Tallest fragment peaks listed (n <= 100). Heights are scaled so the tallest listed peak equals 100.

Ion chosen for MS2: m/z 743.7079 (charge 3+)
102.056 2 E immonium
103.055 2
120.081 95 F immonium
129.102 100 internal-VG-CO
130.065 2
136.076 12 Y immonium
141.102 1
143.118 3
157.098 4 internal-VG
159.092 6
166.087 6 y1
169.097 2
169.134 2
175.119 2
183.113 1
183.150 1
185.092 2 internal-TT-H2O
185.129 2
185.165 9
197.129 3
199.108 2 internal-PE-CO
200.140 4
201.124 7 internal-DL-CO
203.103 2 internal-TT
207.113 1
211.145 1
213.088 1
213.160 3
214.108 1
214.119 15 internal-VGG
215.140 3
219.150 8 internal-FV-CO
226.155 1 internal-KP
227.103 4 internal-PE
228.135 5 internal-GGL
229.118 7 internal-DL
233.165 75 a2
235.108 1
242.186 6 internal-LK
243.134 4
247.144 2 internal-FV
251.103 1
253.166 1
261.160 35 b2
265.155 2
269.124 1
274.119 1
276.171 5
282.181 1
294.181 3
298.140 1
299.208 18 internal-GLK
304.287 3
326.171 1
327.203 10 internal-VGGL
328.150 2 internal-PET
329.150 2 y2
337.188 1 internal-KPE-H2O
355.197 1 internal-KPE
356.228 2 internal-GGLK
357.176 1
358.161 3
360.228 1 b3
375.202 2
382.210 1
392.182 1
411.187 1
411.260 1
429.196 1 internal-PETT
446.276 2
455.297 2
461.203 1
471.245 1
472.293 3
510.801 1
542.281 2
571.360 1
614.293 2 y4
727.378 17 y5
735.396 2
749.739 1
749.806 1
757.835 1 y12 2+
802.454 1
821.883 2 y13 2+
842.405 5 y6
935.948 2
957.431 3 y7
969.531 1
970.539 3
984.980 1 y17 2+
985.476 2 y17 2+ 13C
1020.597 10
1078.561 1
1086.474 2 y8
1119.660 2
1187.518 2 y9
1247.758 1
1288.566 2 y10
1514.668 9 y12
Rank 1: LFVGGLKPETTEDDLREYF
Match confidence: high
Modifications: none
Molecular formula: C102H153N23O33
Share of listed intensity explained: 79%
Cleavages seen: 13 of 18
Neutral mass: 2228.102 Da

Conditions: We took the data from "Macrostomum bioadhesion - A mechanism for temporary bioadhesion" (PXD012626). Source species: Macrostomum lignano. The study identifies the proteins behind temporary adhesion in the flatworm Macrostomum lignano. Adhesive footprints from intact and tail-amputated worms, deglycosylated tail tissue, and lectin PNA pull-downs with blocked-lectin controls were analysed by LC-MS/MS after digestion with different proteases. Conditions of this sample: strain: DV1. For digestion, trypsin was used. The measurements used Q Exactive as the mass spectrometer and HCD for fragmentation.